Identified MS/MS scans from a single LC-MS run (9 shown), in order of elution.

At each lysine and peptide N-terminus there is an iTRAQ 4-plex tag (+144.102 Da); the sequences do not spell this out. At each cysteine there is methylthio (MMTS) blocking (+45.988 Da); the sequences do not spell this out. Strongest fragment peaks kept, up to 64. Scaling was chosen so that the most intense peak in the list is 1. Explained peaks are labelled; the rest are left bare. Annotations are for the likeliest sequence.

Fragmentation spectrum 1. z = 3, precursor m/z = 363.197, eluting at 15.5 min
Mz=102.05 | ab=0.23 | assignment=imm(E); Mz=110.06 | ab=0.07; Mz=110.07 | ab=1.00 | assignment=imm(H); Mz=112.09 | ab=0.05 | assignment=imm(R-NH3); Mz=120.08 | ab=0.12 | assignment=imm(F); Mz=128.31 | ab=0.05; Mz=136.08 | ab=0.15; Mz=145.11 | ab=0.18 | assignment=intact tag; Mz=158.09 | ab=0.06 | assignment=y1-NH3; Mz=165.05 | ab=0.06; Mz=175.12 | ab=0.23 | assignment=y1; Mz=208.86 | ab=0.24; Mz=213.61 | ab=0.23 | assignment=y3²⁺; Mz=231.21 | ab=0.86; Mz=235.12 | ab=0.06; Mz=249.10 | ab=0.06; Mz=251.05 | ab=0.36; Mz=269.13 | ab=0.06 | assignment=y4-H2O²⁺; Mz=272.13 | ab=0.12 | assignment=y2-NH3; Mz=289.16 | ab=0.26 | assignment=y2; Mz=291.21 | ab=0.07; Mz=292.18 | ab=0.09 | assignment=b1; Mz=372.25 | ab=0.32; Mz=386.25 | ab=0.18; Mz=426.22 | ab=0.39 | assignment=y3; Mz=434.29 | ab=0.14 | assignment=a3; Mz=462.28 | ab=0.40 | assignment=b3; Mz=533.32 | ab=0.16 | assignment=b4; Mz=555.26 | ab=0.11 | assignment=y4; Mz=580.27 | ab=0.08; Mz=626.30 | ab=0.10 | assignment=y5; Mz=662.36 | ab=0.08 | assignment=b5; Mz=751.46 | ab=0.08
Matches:
  FAVAEHNR (almost certain, 99%)
Matched intensity: 60%
Bonds covered: 6 of 7
Measured neutral mass: 1086.569 Da

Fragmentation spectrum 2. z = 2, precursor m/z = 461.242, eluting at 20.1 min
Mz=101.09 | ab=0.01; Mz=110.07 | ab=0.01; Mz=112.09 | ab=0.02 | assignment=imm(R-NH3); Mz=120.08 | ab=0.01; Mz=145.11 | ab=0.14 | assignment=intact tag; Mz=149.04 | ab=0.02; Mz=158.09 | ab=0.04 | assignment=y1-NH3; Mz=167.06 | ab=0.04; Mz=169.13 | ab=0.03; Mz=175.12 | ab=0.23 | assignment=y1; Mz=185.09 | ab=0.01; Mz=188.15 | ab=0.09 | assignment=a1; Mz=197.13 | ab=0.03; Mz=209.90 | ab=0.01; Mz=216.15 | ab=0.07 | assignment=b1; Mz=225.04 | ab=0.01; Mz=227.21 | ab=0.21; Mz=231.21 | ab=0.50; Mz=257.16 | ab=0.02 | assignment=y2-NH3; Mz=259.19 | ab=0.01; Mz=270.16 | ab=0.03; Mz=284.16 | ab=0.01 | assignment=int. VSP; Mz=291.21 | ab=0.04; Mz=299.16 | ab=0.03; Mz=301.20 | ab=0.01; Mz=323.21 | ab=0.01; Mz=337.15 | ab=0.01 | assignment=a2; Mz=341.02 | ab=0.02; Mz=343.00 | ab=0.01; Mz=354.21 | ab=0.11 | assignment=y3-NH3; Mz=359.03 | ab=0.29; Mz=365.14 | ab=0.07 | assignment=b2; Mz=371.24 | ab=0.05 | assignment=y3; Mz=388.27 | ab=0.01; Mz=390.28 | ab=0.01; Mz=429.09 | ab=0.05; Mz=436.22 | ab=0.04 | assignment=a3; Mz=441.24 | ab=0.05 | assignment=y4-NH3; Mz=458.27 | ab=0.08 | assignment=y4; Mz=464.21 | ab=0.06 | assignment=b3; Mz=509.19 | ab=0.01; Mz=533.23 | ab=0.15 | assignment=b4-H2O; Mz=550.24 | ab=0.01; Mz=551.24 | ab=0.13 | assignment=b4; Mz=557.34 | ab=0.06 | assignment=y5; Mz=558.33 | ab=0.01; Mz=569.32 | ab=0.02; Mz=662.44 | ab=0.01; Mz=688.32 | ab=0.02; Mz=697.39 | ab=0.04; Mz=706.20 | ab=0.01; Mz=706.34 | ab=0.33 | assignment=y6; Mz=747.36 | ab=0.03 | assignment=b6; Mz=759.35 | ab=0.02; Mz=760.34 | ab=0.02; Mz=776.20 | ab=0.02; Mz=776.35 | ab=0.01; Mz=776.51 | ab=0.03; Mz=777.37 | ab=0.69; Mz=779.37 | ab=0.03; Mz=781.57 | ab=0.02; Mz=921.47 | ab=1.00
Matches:
  ACVSPVR (almost certain, 99%)
Matched intensity: 35%
Bonds covered: 5 of 6
Measured neutral mass: 920.469 Da

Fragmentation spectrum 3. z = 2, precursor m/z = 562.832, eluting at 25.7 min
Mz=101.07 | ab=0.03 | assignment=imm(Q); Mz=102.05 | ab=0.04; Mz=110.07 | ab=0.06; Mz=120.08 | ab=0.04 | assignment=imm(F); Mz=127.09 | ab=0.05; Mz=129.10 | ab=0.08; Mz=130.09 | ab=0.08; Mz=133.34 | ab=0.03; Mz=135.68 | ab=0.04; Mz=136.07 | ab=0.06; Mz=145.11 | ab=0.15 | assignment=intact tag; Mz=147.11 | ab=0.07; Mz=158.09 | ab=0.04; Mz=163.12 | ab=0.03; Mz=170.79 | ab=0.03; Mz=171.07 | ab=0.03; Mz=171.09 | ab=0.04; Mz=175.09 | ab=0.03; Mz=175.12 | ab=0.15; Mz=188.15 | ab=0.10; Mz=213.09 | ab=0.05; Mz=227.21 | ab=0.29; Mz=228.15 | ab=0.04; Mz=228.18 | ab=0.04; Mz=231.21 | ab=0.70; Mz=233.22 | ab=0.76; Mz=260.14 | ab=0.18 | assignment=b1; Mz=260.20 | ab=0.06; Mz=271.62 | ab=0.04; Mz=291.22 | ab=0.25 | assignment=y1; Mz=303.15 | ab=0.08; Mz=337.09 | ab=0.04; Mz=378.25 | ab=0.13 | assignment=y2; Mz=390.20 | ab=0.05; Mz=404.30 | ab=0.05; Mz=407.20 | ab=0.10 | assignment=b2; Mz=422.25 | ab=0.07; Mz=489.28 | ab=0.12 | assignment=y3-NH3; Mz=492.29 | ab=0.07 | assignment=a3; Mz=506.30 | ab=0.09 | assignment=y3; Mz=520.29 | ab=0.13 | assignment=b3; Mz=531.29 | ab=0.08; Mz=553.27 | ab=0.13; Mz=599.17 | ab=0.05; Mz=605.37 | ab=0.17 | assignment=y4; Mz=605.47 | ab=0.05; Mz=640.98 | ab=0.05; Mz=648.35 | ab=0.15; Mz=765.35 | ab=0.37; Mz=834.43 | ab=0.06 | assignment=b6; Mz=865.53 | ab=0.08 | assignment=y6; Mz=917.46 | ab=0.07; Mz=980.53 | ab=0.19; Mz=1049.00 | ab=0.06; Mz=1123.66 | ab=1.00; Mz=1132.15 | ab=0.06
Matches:
  DFLVQSK (almost certain, 99%)
Matched intensity: 23%
Bonds covered: 6 of 6
Measured neutral mass: 1123.649 Da

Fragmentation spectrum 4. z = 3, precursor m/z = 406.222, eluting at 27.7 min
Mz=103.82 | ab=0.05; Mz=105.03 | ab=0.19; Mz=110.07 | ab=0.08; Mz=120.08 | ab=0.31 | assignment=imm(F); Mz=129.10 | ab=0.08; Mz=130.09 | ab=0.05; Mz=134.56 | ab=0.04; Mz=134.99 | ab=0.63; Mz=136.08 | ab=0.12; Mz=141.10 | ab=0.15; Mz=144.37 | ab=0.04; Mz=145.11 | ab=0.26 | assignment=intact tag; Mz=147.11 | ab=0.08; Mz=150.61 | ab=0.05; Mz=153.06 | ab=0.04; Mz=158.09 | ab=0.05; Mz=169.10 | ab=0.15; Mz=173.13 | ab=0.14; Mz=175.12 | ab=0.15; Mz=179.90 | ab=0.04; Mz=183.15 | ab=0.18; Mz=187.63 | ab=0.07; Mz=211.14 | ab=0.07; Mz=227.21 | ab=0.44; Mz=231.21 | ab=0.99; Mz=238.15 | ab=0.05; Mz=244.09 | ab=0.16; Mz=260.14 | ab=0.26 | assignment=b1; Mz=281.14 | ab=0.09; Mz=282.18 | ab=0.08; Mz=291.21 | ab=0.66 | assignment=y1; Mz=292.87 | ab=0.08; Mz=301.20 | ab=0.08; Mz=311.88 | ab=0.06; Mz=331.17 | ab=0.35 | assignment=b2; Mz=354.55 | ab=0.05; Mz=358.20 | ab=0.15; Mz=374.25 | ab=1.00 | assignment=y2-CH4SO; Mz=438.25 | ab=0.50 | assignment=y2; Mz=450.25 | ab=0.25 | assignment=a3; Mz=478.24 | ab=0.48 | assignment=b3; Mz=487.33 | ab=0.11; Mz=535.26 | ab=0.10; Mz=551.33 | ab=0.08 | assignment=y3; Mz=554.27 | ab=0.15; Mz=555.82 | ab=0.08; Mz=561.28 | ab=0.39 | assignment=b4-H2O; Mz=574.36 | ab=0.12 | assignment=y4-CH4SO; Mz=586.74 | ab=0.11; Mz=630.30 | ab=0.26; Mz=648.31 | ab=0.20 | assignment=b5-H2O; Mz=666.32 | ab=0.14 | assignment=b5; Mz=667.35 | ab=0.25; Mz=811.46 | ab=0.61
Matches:
  DAFTSLM[Oxidation]K (almost certain, 99%)
Matched intensity: 44%
Bonds covered: 6 of 7
Measured neutral mass: 1215.644 Da

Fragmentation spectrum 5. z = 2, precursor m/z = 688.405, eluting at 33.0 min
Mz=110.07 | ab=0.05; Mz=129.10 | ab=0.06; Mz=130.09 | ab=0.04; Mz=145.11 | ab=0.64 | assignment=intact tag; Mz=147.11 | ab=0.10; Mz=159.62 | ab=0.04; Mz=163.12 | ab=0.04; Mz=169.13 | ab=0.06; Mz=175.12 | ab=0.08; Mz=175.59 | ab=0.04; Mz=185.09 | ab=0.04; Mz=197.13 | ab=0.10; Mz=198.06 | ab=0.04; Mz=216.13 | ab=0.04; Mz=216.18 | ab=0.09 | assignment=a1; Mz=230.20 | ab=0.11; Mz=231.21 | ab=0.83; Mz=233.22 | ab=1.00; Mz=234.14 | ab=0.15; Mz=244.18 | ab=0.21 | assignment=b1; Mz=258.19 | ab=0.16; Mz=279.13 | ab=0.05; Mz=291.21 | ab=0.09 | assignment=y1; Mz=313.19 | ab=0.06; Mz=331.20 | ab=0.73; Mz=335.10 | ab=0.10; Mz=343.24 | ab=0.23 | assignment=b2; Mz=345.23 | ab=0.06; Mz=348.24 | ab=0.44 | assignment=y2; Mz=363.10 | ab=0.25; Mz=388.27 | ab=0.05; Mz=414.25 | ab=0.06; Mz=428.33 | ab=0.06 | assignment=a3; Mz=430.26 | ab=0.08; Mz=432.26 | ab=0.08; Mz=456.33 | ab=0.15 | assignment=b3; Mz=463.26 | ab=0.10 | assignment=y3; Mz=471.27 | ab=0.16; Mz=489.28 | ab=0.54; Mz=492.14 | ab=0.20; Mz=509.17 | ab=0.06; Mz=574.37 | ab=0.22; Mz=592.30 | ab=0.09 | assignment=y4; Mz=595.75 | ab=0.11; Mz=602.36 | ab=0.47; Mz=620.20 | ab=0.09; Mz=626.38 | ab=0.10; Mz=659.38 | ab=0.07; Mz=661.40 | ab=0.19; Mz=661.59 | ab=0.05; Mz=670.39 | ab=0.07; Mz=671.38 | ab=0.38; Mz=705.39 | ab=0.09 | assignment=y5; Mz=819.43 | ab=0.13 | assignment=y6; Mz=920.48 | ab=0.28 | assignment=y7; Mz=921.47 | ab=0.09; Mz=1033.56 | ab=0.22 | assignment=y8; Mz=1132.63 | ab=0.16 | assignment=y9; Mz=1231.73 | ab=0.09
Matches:
  VVITNLEDGK (almost certain, 99%)
Matched intensity: 29%
Bonds covered: 9 of 9
Measured neutral mass: 1374.795 Da

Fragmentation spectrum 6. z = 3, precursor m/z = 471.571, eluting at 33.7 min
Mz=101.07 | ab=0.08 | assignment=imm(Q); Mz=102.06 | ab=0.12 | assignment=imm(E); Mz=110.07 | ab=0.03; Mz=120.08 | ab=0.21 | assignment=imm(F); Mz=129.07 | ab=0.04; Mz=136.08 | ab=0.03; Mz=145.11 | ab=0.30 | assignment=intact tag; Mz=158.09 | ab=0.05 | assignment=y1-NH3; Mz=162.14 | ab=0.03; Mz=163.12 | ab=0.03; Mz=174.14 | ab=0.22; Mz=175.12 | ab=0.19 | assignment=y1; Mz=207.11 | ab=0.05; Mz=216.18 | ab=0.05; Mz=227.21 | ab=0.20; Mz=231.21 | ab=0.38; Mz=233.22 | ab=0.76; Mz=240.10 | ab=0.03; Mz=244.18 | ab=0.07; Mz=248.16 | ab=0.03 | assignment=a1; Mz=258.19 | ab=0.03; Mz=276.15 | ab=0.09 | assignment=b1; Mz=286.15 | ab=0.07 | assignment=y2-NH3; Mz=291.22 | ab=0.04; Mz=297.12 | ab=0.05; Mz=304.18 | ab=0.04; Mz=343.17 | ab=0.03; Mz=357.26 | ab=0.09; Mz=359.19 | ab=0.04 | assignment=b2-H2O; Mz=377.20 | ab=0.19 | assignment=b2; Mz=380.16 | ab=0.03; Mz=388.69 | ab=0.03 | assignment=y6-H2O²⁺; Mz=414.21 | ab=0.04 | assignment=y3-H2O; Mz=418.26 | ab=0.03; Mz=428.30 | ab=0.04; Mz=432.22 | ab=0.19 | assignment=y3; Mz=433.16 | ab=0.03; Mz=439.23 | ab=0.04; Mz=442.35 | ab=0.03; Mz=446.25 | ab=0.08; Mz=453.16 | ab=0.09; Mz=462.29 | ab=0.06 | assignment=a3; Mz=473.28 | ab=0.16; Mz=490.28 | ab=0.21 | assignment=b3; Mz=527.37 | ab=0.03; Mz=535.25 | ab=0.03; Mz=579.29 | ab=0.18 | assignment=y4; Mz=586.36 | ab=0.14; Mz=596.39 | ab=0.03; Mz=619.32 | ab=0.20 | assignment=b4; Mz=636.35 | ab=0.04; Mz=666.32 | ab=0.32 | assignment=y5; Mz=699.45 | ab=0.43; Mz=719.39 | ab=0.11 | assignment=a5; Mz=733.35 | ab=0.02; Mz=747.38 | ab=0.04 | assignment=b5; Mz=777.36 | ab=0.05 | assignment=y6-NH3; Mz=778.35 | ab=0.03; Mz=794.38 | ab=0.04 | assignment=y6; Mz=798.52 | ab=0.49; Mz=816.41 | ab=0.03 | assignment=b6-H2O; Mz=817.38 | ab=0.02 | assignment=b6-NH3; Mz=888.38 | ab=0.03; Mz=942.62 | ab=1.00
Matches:
  MTLEQSFEQR (almost certain, 99%)
Matched intensity: 37%
Bonds covered: 8 of 9
Measured neutral mass: 1411.691 Da

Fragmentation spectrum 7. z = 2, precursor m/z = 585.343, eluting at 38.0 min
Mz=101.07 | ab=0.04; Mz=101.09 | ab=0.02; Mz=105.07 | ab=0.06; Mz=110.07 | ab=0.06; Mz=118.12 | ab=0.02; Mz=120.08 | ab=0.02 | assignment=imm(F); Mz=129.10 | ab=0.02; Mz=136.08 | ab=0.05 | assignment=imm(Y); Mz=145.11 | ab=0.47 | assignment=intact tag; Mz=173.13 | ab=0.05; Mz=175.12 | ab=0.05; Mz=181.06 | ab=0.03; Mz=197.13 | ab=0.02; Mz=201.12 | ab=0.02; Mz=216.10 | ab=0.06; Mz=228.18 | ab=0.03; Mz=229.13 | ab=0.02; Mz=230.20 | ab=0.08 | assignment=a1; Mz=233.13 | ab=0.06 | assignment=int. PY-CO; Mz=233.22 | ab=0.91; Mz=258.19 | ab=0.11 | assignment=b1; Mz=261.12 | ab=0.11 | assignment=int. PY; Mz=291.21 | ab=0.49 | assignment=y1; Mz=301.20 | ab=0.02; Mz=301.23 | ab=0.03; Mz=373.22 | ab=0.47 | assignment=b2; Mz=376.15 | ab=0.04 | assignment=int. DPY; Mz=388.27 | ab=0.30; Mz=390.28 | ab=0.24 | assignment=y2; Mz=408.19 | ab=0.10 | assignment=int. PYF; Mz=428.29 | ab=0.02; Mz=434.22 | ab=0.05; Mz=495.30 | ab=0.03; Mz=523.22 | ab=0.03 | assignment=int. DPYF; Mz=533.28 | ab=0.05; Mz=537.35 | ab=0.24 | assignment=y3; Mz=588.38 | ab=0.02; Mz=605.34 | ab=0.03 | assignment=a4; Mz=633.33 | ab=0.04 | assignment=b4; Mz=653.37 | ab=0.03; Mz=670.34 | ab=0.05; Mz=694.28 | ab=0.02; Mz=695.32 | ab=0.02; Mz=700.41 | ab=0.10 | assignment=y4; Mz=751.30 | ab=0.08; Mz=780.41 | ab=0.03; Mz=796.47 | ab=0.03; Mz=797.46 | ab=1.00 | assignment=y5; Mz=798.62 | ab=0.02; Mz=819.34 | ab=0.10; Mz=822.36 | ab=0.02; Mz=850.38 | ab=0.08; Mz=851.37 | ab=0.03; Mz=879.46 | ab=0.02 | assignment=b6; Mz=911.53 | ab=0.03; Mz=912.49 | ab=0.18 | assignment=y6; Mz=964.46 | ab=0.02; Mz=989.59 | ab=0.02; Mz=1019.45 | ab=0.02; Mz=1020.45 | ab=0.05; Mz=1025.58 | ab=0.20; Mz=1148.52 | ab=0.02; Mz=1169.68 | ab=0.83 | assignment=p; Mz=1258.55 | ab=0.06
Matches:
  IDPYFVK (almost certain, 99%)
Matched intensity: 62%
Bonds covered: 6 of 6
Measured neutral mass: 1168.671 Da

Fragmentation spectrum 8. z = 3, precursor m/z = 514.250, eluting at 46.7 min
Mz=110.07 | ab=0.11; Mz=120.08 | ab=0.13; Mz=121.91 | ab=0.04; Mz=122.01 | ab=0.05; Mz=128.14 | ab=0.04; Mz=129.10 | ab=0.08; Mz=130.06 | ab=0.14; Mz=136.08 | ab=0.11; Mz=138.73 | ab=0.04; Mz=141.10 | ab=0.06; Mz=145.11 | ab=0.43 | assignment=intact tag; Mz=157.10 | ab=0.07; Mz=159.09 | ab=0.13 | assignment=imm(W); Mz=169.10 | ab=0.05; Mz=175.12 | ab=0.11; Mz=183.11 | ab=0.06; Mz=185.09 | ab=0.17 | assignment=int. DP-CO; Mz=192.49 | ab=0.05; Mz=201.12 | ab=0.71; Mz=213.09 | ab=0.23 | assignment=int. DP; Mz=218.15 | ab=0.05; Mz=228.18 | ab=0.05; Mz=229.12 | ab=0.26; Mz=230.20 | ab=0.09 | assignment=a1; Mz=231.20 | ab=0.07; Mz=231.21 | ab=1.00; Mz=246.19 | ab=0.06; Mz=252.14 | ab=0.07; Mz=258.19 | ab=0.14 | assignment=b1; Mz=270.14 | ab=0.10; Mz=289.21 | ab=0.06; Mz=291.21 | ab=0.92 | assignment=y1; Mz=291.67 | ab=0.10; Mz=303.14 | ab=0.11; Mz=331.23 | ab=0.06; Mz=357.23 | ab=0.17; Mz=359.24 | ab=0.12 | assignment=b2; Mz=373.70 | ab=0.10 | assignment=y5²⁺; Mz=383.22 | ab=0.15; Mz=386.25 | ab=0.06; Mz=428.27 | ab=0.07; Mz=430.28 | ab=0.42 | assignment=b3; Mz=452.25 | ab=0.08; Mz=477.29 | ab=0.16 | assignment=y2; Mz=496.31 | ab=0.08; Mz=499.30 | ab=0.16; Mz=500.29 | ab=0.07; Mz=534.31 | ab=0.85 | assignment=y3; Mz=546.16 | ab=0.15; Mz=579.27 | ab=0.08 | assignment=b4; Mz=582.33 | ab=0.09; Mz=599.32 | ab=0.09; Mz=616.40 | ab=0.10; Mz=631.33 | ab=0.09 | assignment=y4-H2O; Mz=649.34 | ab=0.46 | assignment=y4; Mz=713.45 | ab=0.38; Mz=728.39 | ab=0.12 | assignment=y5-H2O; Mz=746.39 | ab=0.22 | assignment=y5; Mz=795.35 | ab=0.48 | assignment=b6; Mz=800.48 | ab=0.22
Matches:
  ITACTDPDGWK (almost certain, 99%)
Matched intensity: 48%
Bonds covered: 9 of 10
Measured neutral mass: 1539.728 Da

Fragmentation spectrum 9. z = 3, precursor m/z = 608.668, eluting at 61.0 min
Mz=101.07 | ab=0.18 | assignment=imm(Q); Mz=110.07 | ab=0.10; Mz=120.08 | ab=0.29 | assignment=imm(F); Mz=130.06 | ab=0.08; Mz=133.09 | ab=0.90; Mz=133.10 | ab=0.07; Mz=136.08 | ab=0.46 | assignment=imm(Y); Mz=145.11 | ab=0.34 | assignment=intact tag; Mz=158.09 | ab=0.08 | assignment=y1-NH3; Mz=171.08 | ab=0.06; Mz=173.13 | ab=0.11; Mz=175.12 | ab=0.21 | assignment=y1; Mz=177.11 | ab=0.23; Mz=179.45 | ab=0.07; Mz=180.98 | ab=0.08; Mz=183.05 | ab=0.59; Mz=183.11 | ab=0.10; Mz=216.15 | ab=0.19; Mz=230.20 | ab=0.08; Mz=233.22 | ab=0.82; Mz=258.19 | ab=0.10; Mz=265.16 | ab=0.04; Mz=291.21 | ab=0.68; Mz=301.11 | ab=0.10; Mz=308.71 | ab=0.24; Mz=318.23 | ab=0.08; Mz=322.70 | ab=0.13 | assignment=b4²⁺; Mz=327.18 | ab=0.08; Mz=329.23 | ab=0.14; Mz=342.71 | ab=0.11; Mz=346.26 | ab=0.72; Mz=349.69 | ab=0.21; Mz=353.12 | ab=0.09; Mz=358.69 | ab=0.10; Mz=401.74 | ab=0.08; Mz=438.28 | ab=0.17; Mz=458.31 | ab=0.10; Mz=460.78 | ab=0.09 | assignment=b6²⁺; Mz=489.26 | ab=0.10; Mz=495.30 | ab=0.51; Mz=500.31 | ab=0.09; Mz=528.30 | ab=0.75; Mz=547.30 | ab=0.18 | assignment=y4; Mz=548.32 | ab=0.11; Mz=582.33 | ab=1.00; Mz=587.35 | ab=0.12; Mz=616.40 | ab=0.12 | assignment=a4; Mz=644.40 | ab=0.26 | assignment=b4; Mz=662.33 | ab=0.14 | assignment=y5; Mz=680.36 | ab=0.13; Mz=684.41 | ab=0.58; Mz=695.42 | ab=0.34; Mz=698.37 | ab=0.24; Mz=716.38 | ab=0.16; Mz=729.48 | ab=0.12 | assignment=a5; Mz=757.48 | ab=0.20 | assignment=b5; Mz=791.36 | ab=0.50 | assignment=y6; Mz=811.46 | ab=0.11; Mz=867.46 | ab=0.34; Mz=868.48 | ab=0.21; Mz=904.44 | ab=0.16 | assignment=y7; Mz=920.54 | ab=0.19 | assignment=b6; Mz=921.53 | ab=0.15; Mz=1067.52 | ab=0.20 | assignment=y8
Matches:
  RVPFIYLEDIQMR (almost certain, 99%)
Matched intensity: 25%
Bonds covered: 7 of 12
Measured neutral mass: 1822.982 Da

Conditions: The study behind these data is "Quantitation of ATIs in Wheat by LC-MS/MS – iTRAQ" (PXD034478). Species in the dataset: Triticum aestivum and Triticum turgidum subsp. durum. Amylase/trypsin inhibitors (ATIs) were silenced in common wheat (Bobwhite, by RNAi) and durum wheat (Svevo, by CRISPR-Cas9 editing), and controls and silenced lines were compared by several LC-MS/MS quantitation approaches. In this iTRAQ dataset each durum or common wheat repetition combined the control cultivar (two channels) and one silenced line (two channels) in a 4-plex, fractionated into 12 high-pH fractions. Sample details: material: wholemeal flour (grain); extract: total extractable protein (50% 1-propanol, Tris-HCl, DTT), tryptic peptides; itraq mix: control cultivar (114, 116) and ATI-silenced line (115, 117). Enzyme: trypsin. Instrument of acquisition: Q Exactive HF.